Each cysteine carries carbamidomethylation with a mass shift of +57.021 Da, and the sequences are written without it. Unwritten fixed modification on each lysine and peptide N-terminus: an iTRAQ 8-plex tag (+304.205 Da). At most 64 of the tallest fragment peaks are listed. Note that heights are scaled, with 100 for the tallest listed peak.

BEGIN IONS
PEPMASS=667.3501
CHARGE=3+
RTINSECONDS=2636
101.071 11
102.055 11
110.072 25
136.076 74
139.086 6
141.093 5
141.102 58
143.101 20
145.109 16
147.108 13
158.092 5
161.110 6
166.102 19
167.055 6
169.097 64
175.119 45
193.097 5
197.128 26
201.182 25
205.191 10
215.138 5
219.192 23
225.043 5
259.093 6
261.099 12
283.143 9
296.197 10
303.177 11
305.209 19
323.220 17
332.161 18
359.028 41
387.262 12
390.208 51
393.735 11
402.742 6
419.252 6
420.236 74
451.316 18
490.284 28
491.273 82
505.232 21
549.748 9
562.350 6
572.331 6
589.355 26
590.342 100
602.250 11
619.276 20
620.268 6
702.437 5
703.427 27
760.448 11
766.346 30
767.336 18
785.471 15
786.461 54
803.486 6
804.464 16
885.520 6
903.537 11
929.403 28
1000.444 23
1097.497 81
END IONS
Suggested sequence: N(+0.98)AVITVPAYFNDSQR
Estimated probability: 99%
Not ruled out: none found
Elemental formula: C82[13C]7H138N23[15N]O28
Calculated monoisotopic mass: 1999.0318 Da
Mass error: -1.6 ppm
Cleavages seen: 14 of 14
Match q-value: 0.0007
Observed mass: 1999.028 Da
Order not fixed by the main ion series: none
Annotated peaks: 590.342 (b3+); 491.273 (b2+); 1097.497 (y9+); 136.076 (Imm-Y); 420.236 (b1+); 169.097 (int(PA)); 141.102 (int(PA-CO)); 786.461 (b5-H2O+); 390.208 (y3+); 175.119 (y1+); 766.346 (y6+); 929.403 (y7+); 703.427 (b4+); 197.128 (int(VP)); 1000.444 (y8+); 505.232 (y4+); 619.276 (y5+); 305.209 (cleaved tag); 332.161 (int(PAY)); 804.464 (b5+); 903.537 (b6+); 303.177 (y2+); 101.071 (Imm-Q); 602.250 (y5-NH3+); 562.350 (a3+); 885.520 (b6-H2O+); 572.331 (b3-H2O+); 158.092 (y1-NH3+); 215.138 (int(IT))

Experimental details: Protease for the digest: trypsin. Source instrument: Q Exactive.